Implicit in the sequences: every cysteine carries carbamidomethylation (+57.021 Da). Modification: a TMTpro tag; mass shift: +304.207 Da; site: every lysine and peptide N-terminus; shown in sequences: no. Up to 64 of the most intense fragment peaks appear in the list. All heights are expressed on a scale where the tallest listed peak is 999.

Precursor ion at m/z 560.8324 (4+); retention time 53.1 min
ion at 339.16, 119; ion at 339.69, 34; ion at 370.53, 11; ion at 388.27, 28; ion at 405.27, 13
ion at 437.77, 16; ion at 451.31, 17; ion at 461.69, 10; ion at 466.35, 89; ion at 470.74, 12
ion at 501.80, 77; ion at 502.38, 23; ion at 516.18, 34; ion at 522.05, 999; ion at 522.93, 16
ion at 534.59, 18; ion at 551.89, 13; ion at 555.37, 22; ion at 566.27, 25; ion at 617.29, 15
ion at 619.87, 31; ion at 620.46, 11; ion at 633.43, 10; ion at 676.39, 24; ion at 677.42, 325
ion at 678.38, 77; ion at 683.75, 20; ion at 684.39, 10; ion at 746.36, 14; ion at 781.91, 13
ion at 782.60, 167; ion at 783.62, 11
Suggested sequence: IAGAEQGAEKPEK
Certainty: firm, 99%
Modifications: only the fixed ones
Monoisotopic mass: 2239.2994 Da
Precursor mass error: +0.5 ppm
Explained intensity: 41%
Cleavages seen: 5 of 12
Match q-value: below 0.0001
Source protein: Lipoprotein (KY5_4663c, A0A291QDA6)
Location: 44-56
Protein's organism: Streptomyces formicae
Order taken from the database: I1-Q6, P11-K13
What each peak is:
339.16	y3^2
466.35	b7^2
501.80	b8^2
555.37	y4^2
566.27	b9^2
619.87	y5^2
677.42	y3
678.38	y3 isotope
683.75	y7^2
782.60	b10^2

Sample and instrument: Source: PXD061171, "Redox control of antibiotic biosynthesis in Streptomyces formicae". Origin (species): Streptomyces formicae. Digestion of the proteins employed trypsin. The instrument in this experiment was Orbitrap Eclipse; ions were fragmented by CID. Fragment m/z values are accurate only to about 0.5.